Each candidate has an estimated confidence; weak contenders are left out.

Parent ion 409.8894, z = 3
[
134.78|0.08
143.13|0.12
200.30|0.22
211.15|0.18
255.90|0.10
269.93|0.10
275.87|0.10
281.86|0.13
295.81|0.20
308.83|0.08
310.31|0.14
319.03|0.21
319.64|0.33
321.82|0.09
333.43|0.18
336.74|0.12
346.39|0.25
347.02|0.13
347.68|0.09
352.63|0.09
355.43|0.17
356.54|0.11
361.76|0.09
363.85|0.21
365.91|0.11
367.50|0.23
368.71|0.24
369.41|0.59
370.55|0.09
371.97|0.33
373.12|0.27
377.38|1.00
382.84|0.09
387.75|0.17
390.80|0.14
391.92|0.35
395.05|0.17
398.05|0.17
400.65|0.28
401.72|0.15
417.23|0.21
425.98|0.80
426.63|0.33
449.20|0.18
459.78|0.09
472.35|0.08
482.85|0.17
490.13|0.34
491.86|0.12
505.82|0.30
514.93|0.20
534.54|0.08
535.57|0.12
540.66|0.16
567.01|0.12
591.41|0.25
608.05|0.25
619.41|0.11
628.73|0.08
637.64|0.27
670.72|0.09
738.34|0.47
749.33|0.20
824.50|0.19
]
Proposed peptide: AKYPMFLTTR (firm, 99%)
Modifications: none | Theoretical neutral mass: 1226.6482 Da | Precursor error: -1.5 ppm | Share of listed intensity explained: 27% | Bonds covered: 4 of 9 | Organism: Desulfovibrio falkowii | Measured neutral mass: 1226.646 Da | Residues the ladder does not order: A1-K2, Y3-M5, T8-R10
Ions assigned: y3 (377.38), b6 (738.34), y4 (490.13), b7^2 (426.63), y5^2 (319.64), y5 (637.64), b5 (591.41), b2 (200.30), y8^2 (514.93), y4-18 (472.35)

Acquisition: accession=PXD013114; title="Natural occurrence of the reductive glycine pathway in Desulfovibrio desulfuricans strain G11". The sample derives from Desulfovibrio falkowii. Experimental condition: strain: G11 (DSM 7057); material: cells; medium: heterotrophic (acetate/H2/CO2/sulphate); time: late exponential phase. The digest was prepared with trypsin. For these measurements the instrument was LTQ Orbitrap and fragmentation was done by CID. Low-resolution MS/MS; allow 0.5 m/z on fragment masses.